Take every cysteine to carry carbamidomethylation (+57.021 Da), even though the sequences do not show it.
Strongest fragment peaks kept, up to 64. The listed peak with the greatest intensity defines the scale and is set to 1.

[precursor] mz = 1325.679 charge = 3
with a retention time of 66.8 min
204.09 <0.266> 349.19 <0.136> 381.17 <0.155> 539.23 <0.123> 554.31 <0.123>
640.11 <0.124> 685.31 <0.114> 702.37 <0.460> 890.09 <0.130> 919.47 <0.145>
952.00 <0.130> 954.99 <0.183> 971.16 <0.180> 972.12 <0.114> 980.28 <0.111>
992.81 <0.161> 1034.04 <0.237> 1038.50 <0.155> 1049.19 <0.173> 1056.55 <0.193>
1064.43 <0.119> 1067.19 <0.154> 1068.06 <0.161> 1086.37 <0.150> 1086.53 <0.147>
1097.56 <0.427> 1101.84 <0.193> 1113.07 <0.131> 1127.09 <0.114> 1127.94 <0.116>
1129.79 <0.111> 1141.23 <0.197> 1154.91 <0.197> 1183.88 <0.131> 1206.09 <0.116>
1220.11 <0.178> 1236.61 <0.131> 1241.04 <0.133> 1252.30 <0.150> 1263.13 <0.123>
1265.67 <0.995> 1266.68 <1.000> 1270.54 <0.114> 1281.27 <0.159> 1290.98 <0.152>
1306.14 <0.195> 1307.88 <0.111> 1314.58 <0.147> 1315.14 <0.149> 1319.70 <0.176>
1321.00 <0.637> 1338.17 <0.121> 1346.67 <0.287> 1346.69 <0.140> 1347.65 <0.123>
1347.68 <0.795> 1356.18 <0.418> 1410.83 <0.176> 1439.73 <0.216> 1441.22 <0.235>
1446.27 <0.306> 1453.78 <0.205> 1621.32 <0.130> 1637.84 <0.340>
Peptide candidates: not identified
Measured neutral mass: 3974.015 Da

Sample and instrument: The sample originates from Homo sapiens. Sample conditions: strain: FreeStyle 293-F; material: cells; treatment: biotinylated GCGR agonist; dose: 1 µM; time: 10 min. The proteins underwent trypsin digestion.